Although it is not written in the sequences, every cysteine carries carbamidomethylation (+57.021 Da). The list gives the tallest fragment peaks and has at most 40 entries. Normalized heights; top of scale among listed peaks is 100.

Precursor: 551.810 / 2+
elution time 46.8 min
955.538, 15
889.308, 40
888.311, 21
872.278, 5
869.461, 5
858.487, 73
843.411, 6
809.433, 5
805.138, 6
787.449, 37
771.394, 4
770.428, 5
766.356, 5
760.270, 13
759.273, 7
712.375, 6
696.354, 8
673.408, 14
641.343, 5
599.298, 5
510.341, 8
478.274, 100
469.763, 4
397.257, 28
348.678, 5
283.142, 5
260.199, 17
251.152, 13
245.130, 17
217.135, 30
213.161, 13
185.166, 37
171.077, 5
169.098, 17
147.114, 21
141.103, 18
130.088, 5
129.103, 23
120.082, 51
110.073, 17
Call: FPANYIHLK
Confidence: near certain
Modifications: none
Backbone bonds with an ion: 8 of 8
Organism: Homo sapiens
Observed mass: 1101.605 Da
Order not shown by the fragments: none
Fragment annotation:
955.538, 15 = y8
889.308, 40 = n/a
888.311, 21 = n/a
872.278, 5 = n/a
869.461, 5 = n/a
858.487, 73 = y7
843.411, 6 = b7
809.433, 5 = n/a
805.138, 6 = n/a
787.449, 37 = y6
771.394, 4 = n/a
770.428, 5 = y6-NH3
766.356, 5 = n/a
760.270, 13 = n/a
759.273, 7 = n/a
712.375, 6 = n/a
696.354, 8 = PANYIH internal
673.408, 14 = y5
641.343, 5 = n/a
599.298, 5 = n/a
510.341, 8 = y4
478.274, 100 = y8(2+)
469.763, 4 = y8-NH3(2+)
397.257, 28 = y3
348.678, 5 = n/a
283.142, 5 = PAN internal
260.199, 17 = y2
251.152, 13 = IH internal
245.130, 17 = b2
217.135, 30 = a2
213.161, 13 = n/a
185.166, 37 = n/a
171.077, 5 = n/a
169.098, 17 = PA internal
147.114, 21 = y1
141.103, 18 = PA-CO internal
130.088, 5 = y1-NH3
129.103, 23 = y1-H2O
120.082, 51 = imm(F)
110.073, 17 = imm(H)

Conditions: In terms of species, the sample is from Homo sapiens. Fragmentation by HCD.